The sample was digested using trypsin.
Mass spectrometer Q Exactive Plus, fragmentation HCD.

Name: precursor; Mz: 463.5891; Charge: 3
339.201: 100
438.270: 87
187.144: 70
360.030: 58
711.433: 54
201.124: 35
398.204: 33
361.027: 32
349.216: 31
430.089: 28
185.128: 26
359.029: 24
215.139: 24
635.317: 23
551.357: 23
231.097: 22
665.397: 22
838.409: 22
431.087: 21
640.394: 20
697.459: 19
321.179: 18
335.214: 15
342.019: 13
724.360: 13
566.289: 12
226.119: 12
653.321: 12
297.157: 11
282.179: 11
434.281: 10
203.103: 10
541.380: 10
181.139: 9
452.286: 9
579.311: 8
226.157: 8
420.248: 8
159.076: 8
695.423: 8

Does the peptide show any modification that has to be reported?
Yes, as follows: a heavy SILAC label on R14.

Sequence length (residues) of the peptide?
The peptide is 14 residues long.

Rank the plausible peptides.
* TPQAPASANLVGPR[Label:13C(6)15N(4)] - very strong, 99%

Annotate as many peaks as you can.
- y3, 339.201
- y4, 438.270
- b4, 398.204
- y1, 185.128
- b7-18, 635.317
- y5, 551.357
- y6, 665.397
- b9, 838.409
- b8, 724.360
- b6, 566.289
- b7, 653.321
- internal PQA, 297.157
- y2, 282.179

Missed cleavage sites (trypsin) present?
No.

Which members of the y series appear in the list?
y1, y2, y3, y4, y5 and y6.

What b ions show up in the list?
b4, b6, b7, b8 and b9.